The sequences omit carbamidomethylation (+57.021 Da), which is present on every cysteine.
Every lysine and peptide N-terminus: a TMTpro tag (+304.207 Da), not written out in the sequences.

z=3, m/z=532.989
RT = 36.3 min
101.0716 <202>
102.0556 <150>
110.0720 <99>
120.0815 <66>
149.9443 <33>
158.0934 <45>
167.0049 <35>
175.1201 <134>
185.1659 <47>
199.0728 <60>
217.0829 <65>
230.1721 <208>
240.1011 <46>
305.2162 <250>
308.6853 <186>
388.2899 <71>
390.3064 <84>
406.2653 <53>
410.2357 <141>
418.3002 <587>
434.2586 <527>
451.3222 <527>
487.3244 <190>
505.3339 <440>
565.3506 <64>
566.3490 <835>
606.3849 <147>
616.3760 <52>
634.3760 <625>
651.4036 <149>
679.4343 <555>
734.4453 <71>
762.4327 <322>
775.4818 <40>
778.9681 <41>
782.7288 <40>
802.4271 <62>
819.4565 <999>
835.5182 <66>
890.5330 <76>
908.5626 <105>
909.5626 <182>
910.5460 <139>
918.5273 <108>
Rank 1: LSEQGVLDK
Reliability: 99%
Monoisotopic mass: 1595.9380 Da | Matched intensity: 72% | Measured neutral mass: 1595.945 Da
Annotation:
451.3222  y1
566.3490  y2
679.4343  y3
835.5182  y5
418.3002  b1
505.3339  b2
634.3760  b3
762.4327  b4
819.4565  b5
918.5273  b6
487.3244  b2-H2O
802.4271  b5-NH3
390.3064  a1
606.3849  a3
734.4453  a4
890.5330  a6
199.0728  int. SE-H2O
217.0829  int. SE
101.0716  Q immonium
102.0556  E immonium
305.2162  cleaved tag

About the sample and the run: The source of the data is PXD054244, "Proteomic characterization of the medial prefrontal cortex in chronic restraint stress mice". The sample analysed here came from Mus musculus. Cleaved with trypsin. Analysis was carried out on Orbitrap Fusion Lumos.